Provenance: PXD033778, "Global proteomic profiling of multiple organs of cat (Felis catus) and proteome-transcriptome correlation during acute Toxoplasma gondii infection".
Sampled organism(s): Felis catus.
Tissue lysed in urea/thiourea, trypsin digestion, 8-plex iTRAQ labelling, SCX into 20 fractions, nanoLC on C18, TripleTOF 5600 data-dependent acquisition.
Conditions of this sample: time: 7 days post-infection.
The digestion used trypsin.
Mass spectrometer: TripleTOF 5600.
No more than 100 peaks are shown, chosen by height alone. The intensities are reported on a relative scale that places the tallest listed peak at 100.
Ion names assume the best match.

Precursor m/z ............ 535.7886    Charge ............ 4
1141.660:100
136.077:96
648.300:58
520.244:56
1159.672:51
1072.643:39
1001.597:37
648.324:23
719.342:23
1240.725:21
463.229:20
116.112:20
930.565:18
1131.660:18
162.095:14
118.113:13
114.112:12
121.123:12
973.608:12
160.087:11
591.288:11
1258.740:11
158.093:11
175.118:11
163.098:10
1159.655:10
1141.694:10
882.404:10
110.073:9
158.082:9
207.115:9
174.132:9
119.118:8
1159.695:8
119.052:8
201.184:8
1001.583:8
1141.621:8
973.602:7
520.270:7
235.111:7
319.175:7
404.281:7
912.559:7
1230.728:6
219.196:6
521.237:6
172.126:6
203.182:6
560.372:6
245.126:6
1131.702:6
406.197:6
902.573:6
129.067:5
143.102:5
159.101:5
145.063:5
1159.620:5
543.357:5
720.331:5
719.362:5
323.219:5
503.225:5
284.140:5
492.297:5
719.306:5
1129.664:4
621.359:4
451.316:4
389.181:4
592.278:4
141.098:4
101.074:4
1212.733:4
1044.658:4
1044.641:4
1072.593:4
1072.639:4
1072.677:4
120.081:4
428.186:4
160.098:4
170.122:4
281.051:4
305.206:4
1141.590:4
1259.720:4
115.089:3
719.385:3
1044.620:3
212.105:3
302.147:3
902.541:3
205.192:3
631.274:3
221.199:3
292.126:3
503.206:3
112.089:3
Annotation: 175.118 is y(1) +R; 319.175 is y(3) +GS; 160.087 is y(3)^2+; 406.197 is y(4) +S; 463.229 is y(5) +G; 520.244 is y(6) +G; 591.288 is y(7) +A; 648.300 is y(8) +G; 719.342 is y(9) +A; 882.404 is y(10) +Y; 404.281 is b(1) +[iTRAQ8plex]-V; 560.372 is b(2) +R; 930.565 is b(6); 1001.597 is b(7) +A; 1072.643 is b(8) +A; 1159.672 is b(9) +S; 1258.740 is b(10) +V; 158.093 is y(1)-NH3; 245.126 is y(2)-NH3; 302.147 is y(3)-NH3; 389.181 is y(4)-NH3; 503.225 is y(6)-NH3; 631.274 is y(8)-NH3; 543.357 is b(2)-NH3; 912.559 is b(6)-H2O; 492.297 is b(7)-H2O^2+; 1141.660 is b(9)-H2O; 1240.725 is b(10)-H2O; 621.359 is b(10)-NH3^2+; 902.573 is a(6); 973.608 is a(7); 1044.641 is a(8); 292.126 is internal YAG; 136.077 is imm Y; 114.112 is reporter ion; 116.112 is reporter ion; 118.113 is reporter ion; 119.118 is reporter ion; 121.123 is reporter ion
Top hit: [iTRAQ8plex]-VRPVSSAASVYAGAGGSGSR
Confidence in the match: 99%
Competing matches: nothing close
Calculated mass: 2139.1339 Da | Explained intensity: 67% | Bond coverage: 15 of 19 | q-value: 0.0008 | From protein: IF rod domain-containing protein (KRT18, A0ABI8AM73) | Location: 26-45 | Species: Felis catus | Precursor neutral mass: 2139.125 Da | Residues the ladder does not order: P3-S6, G18-S19